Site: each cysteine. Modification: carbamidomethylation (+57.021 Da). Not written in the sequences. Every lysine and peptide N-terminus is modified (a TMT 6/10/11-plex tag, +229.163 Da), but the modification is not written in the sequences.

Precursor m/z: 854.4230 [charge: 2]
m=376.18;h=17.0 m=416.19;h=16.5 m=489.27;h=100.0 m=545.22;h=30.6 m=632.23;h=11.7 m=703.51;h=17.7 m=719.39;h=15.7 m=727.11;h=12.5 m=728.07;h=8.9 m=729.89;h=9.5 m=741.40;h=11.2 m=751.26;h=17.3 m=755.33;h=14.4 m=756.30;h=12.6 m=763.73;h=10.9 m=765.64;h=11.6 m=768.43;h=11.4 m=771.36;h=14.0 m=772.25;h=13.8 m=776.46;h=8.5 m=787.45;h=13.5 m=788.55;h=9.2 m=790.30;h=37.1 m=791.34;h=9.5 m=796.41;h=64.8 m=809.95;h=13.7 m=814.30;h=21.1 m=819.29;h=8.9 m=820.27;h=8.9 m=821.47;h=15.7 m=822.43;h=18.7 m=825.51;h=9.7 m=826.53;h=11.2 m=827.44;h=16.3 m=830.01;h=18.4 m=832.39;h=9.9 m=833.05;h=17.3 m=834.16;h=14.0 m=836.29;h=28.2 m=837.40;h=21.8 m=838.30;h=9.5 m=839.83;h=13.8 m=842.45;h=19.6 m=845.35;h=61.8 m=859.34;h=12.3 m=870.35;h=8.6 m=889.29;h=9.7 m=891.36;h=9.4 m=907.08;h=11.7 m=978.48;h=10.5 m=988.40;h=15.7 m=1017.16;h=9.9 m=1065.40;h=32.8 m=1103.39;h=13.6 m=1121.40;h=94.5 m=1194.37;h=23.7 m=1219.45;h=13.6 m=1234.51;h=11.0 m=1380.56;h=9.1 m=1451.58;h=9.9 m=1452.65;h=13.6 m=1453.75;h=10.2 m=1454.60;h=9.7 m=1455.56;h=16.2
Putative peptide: WESSAS(+79.97)FDLK
Confidence: 80%
Also possible: WESS(+79.97)ASFDLK - 15%
Localization is not certain.
Protein: Rho guanine nucleotide exchange factor 18 (ARHGEF18, Q6ZSZ5)
Taxon: Homo sapiens
Matched peaks, taking the likeliest candidate:
ion	m/z
y1	376.18
b1	416.19
y2	489.27
b2	545.22
b3	632.23
b4	719.39
y4	751.26
b5	790.30
b5 13C	791.34
precursor-H2O^2	845.35
b6-H3PO4	859.34
y6-H3PO4	891.36
y7-H3PO4	978.48
y8-H3PO4	1065.40
b8-H3PO4	1121.40
b8	1219.45
b9-H3PO4	1234.51

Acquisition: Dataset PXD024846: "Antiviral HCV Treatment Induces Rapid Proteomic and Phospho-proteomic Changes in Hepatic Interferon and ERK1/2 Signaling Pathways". Derived from Homo sapiens. Sample conditions: material: liver biopsy; clinical group: chronic hepatitis C virus infection; treatment: before and after direct-acting antiviral therapy mixed in TMT plex. MS instrument: Orbitrap Fusion. MS2 resolution: low (0.5 m/z tolerance).